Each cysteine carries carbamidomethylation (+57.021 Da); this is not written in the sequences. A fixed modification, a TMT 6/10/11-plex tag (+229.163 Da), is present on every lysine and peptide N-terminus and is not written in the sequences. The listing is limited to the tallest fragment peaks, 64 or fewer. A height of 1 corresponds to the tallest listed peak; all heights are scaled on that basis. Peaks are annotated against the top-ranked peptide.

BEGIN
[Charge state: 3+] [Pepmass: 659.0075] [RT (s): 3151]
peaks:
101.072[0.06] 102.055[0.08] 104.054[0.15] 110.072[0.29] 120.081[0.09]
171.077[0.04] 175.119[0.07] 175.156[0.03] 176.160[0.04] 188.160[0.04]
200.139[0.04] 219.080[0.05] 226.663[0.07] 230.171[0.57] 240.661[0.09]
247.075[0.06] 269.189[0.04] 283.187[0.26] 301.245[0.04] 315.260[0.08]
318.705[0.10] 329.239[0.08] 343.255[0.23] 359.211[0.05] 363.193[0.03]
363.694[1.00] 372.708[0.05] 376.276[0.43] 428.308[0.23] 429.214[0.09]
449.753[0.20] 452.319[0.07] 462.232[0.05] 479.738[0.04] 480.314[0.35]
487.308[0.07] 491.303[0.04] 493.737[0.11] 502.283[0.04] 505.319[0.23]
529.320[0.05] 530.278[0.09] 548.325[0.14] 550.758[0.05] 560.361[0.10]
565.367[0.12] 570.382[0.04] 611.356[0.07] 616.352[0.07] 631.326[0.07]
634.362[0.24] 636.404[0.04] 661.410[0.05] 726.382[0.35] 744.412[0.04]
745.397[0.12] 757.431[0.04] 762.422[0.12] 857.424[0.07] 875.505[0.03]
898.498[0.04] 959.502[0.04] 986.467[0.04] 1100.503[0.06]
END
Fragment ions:
y1 +K: 376.276
y2 +E: 505.319
y3 +E: 634.362
y4 +Q: 762.422
y5 +L: 875.505
b1 +L: 343.255
b2 +H: 480.314
b2(2+): 240.661
b3 +M: 611.356
b4 +D: 726.382
b4(2+): 363.694
b5 +M: 857.424
b5(2+): 429.214
b6 +E: 986.467
b6(2+): 493.737
b7 +N: 1100.503
b7(2+): 550.758
y2-H2O: 487.308
y3-H2O: 616.352
y4-H2O: 744.412
y4-NH3: 745.397
y4-H2O(2+): 372.708
a1: 315.260
a2: 452.319
internal-MD-CO: 219.080
internal-MD: 247.075
Q immonium: 101.072
E immonium: 102.055
M immonium: 104.054
H immonium: 110.072
tag ion: 230.171
First choice: LHMDMENLQEEK
ID confidence: high, 99%
Modified residues: only the fixed ones; Calculated monoisotopic mass: 1973.9956 Da; Matched intensity: 69%; Bonds covered: 11 of 11; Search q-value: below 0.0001; Protein: Sarcolemmal membrane-associated protein (Slmap, Q3URD3); Protein positions: 572-583; Measured neutral mass: 1974.001 Da; Stretches of unproven order: none

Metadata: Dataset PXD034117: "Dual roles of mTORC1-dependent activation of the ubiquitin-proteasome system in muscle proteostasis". Organism(s): Mus musculus. Conditions of this sample: material: skeletal muscle. The protease here was trypsin. Analysis was carried out on Q Exactive HF.